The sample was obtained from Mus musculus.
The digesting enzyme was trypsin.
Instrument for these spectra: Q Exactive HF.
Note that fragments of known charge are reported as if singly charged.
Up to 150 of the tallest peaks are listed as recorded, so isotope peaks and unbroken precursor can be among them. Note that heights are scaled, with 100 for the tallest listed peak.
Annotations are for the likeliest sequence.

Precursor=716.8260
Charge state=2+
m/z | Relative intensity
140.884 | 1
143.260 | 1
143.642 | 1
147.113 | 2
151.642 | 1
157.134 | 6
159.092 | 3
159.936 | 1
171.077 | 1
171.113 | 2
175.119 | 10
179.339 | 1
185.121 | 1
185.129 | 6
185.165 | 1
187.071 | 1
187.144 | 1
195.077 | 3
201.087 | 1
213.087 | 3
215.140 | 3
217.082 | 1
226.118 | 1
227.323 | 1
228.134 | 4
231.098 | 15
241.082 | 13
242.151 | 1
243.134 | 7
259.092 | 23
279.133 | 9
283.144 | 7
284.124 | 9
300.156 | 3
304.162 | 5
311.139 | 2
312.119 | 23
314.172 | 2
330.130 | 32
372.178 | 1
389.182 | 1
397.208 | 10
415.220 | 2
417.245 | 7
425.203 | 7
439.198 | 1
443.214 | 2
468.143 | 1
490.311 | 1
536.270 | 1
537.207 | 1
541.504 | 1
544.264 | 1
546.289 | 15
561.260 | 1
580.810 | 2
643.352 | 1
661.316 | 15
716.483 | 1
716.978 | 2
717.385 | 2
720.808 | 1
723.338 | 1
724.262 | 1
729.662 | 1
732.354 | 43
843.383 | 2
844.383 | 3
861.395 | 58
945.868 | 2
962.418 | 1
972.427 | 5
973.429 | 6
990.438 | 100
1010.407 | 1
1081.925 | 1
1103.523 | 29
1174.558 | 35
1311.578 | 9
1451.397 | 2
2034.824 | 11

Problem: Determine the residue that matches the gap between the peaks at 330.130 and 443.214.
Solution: Observed difference: 113.084. Matching residue: leucine or isoleucine (L/I). Residue mass: 113.084.

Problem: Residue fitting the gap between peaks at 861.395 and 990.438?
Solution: The interval measures 129.043 and matches glutamate (E), residue mass 129.043.

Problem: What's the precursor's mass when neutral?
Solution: With 1.00728 as the proton mass, (m/z − 1.00728) × 2 = 1431.637 Da.

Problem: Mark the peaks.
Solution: y1 +R 175.119, y2 +E 304.162, y3 +L 417.245, y4 +E 546.289, y5 +D 661.316, y6 +A 732.354, y7 +E 861.395, y8 +E 990.438, y9 +L 1103.523, y10 +A 1174.558, b2 +EE 259.092, b3 +A 330.130, b4 +L 443.214, y7-H2O 843.383, y8-H2O 972.427, b2-H2O 241.082, b3-H2O 312.119, b4-H2O 425.203, a2 231.098, a4 415.220, int AL-CO 157.134, int AL 185.129, int AD 187.071, int EA 201.087, int LE-CO 215.140, int LE 243.134, int EAL 314.172, int LEE 372.178

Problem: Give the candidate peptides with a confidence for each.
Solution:
* EEALEEADELER	0.99

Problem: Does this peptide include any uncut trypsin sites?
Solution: None were missed.

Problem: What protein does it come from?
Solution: Nucleolar protein 12 (Nol12, Q8BG17), residues 77 to 88.

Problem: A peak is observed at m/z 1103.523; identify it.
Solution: The ion at m/z 1103.523 is y9, corresponding to the last 9 residues (LEEADELER), charge 1+.

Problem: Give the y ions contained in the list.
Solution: y1, y2, y3, y4, y5, y6, y7, y8, y9 and y10.